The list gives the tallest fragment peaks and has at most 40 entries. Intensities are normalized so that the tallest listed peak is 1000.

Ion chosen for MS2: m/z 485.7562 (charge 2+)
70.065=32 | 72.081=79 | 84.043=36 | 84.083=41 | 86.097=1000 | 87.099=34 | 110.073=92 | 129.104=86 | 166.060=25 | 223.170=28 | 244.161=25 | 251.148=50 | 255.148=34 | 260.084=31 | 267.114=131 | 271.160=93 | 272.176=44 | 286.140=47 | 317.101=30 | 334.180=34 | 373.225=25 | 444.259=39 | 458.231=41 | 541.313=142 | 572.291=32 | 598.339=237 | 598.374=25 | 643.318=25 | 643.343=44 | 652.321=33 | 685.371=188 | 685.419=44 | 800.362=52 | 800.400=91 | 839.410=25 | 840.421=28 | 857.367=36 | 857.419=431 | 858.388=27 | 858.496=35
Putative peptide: IGDSGPATPR 0.99
PTMs: none; Molecular formula: C40H67N13O15; Mass error: +10.2 ppm; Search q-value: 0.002; Protein match: VWFA domain-containing protein (D806_036460, A0A2U9PS69); Protein positions: 41-50; Species: Mycolicibacterium smegmatis; Measured neutral mass: 969.498 Da
Peaks accounted for:
ion	m/z
imm L/I	86.097
y9	857.419
y6	598.339
y7	685.371
y5	541.313
y5²⁺	271.160
y8	800.400
b3	286.140
y2	272.176
y4	444.259
imm L/I+i	87.099
y2-NH3	255.148
y7-H2O²⁺	334.180
imm P	70.065
y3	373.225
y9-H2O	839.410

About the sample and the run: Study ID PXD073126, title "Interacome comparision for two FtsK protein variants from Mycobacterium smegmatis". organism=Mycolicibacterium smegmatis MKD8. Sample conditions: material: cell lysate; genotype: N-terminally truncated FtsK-HaloTag (sFtsK-HT); time: exponential phase (OD600 about 0.8); extract: HaloTag affinity pull-down, on-bead tryptic digest. The digestion used trypsin. Acquired on Synapt XS.